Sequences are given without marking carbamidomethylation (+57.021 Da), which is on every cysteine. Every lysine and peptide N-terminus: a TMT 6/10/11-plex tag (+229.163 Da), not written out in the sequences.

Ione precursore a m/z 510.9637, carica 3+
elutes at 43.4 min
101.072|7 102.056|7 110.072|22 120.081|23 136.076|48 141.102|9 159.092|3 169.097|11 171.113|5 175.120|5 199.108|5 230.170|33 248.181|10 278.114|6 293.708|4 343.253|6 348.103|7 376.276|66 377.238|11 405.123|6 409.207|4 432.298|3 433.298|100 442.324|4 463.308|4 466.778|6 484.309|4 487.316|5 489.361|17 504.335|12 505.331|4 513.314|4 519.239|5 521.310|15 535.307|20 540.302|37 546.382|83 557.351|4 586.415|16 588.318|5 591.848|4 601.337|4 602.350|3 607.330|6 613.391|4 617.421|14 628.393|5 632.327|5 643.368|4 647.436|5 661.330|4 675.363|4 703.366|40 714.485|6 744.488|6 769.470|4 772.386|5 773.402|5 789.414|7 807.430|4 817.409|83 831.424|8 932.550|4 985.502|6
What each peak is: 120.08 is imm F; 136.08 is imm Y; 141.10 is int(PA-CO); 169.10 is int(PA); 171.11 is int(IG); 230.17 is cleaved tag; 278.11 is int(YN); 376.28 is y1; 377.24 is b1; 433.30 is y2; 540.30 is b2; 546.38 is y3; 617.42 is y4; 703.37 is b3; 789.41 is a4; 817.41 is b4; 985.50 is b6
Hits: {"FYYNPAIGK": "99%"}
Molecular formula: C69[13C]8H113N13[15N]2O17
Error: +2.9 ppm
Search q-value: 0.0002
Species: Rattus norvegicus
Neutral mass: 1529.869 Da

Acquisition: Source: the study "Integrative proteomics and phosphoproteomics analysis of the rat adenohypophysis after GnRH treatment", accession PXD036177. The specimen is from Rattus norvegicus. Conditions of this sample: material: adenohypophysis; multiplexed conditions: negative control and GnRH (gonadorelin) treated. Proteolytic enzyme: trypsin. Instrument = Q Exactive HF; fragmentation = HCD.